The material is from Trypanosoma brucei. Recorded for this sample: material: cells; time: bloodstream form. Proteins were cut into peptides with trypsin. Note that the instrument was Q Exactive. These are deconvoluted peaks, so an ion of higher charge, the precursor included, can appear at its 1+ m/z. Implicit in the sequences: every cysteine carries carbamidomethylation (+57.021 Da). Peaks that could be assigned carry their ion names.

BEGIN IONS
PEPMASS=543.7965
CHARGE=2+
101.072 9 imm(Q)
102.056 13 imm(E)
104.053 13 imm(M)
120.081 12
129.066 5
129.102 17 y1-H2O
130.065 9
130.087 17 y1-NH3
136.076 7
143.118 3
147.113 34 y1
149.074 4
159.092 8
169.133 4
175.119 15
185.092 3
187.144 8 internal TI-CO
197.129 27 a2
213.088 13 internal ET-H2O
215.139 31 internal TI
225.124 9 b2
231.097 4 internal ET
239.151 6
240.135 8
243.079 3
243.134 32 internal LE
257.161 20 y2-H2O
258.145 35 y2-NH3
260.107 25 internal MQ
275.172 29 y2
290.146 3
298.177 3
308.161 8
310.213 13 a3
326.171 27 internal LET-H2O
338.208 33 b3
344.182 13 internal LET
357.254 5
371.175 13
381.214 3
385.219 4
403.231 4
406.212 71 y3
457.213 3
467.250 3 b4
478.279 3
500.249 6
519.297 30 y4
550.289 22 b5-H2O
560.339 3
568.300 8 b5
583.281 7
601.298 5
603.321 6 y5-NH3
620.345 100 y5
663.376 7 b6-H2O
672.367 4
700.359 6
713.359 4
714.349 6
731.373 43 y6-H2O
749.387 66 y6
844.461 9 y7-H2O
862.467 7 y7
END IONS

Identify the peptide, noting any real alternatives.
(-17.03)-QLLETIMQK, probability 0.99

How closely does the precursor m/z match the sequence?
Theoretical m/z = 543.7968, thus error = -0.6 ppm.